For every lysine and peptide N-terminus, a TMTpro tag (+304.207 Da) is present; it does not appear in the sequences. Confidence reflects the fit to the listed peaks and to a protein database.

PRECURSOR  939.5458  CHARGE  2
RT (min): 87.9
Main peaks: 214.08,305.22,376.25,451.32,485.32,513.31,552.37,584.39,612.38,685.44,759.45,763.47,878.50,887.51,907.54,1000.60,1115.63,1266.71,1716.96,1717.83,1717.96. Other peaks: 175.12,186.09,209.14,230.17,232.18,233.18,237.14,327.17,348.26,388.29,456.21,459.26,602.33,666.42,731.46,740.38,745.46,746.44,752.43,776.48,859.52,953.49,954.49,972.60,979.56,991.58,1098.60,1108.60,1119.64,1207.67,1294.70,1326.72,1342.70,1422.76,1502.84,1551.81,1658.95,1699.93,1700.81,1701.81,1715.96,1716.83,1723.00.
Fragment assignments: 451.32 y1 +K | 552.37 y2 +T | 666.42 y3 +N | 763.47 y4 +P | 878.50 y5 +D | 991.58 y6 +I | 1119.64 y7 +Q | 1266.71 y8 +F | 1502.84 y10 +HV | 376.25 b1 +A | 513.31 b2 +H | 612.38 b3 +V | 759.45 b4 +F | 887.51 b5 +Q | 1000.60 b6 +I | 1115.63 b7 +D | 1326.72 b9 +PN | 745.46 y4-18 | 746.44 y4-17 | 1098.60 b7-17 | 348.26 a1 | 485.32 a2 | 584.39 a3 | 731.46 a4 | 859.52 a5 | 972.60 a6 | 209.14 int HV-28 | 237.14 int HV | 305.22 tag ion
Candidate peptides: {"AHVFQIDPNTK": 0.99}
PTMs: only the fixed ones | Molecular formula: C73[13C]14H138N18[15N]4O23 | Calculated monoisotopic mass: 1877.0656 Da | Precursor error: +6.1 ppm | Intensity explained: 69% | Bonds covered: 10 of 10 | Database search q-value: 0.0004 | Protein match: Homer protein homolog 1 (Homer1, Q9Z2Y3) | Position in protein: 11-21 | Measured neutral mass: 1877.077 Da | Residues whose order the peaks leave open: none

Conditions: Biological source: Mus musculus. Conditions of this sample: run type: fraction series; material: hippocampus; fraction: 7. Protease for the digest: trypsin. Fragmentation was carried out by HCD, with Orbitrap Exploris 480 as the instrument.